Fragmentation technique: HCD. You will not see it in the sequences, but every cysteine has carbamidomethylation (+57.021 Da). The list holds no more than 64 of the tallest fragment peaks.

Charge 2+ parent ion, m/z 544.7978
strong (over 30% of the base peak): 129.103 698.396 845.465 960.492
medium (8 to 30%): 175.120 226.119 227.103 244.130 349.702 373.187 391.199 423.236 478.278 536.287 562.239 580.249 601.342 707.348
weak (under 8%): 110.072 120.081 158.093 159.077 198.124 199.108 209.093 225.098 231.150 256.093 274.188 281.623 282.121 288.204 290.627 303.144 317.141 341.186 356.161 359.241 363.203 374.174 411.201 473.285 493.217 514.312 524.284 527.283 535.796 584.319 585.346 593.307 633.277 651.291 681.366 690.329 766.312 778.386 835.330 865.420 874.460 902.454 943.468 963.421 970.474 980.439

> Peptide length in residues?
Residues: 9.

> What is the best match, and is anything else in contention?
KDFPQNAIR
ID confidence: 0.99

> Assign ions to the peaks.
175.120 [y1]; 288.204 [y2]; 359.241 [y3]; 473.285 [y4]; 601.342 [y5]; 698.396 [y6]; 349.702 [y6(2+)]; 845.465 [y7]; 423.236 [y7(2+)]; 960.492 [y8]; 244.130 [b2]; 391.199 [b3]; 158.093 [y1-17]; 584.319 [y5-17]; 681.366 [y6-17]; 341.186 [y6-17(2+)]; 943.468 [y8-17]; 226.119 [b2-18]; 227.103 [b2-17]; 373.187 [b3-18]; 374.174 [b3-17]; 363.203 [a3]; 535.796 [precursor-18(2+)]; 536.287 [precursor-17(2+)]; 411.201 [PQNA internal]; 524.284 [PQNAI internal]; 120.081 [Imm-F]

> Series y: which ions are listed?
y1, y2, y3, y4, y5, y6, y7 and y8.

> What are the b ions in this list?
b2 and b3.